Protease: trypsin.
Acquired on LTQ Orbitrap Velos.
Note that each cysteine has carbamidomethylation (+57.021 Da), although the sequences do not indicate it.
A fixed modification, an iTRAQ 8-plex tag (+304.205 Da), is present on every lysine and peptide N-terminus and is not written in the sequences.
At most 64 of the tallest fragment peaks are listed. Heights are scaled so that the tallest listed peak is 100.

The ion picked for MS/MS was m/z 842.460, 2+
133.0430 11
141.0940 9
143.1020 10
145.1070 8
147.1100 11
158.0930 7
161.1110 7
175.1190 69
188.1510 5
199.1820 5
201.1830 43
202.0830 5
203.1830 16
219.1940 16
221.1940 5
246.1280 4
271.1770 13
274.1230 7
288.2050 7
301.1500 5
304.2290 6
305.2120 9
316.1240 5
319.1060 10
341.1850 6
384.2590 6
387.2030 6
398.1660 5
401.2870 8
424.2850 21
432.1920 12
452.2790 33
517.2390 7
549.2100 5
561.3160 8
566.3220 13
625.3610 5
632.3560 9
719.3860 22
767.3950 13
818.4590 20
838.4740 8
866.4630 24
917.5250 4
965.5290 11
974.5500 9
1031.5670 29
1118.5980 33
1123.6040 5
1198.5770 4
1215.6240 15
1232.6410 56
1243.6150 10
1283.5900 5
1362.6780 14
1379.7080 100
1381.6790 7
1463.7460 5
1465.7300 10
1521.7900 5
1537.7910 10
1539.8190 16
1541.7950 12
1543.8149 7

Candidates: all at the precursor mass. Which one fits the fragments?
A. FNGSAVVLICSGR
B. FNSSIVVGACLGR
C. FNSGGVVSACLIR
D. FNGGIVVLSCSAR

C
Matching the b and y ions to the spectrum gives 6 for A, 6 for B, 18 for C and 5 for D.

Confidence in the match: 0.99
Fragment annotation: imm. C(cam) = 133.0430 | y1-NH3 = 158.0930 | y1 = 175.1190 | int. NS = 202.0830 | int. CL-CO = 246.1280 | y2-NH3 = 271.1770 | int. CL = 274.1230 | y2 = 288.2050 | int. SGGV = 301.1500 | tag ion = 305.2120 | int. NSGG = 316.1240 | int. SAC = 319.1060 | y3-NH3 = 384.2590 | int. CLI = 387.2030 | y3 = 401.2870 | a1 = 424.2850 | int. SACL = 432.1920 | b1 = 452.2790 | y4 = 561.3160 | b2 = 566.3220 | a3 = 625.3610 | y5 = 632.3560 | y6 = 719.3860 | b5 = 767.3950 | y7 = 818.4590 | a6 = 838.4740 | b6 = 866.4630 | y8 = 917.5250 | b7 = 965.5290 | y9 = 974.5500 | y10 = 1031.5670 | y11 = 1118.5980 | b9 = 1123.6040 | y12-NH3 = 1215.6240 | y12 = 1232.6410 | b11-NH3 = 1379.7080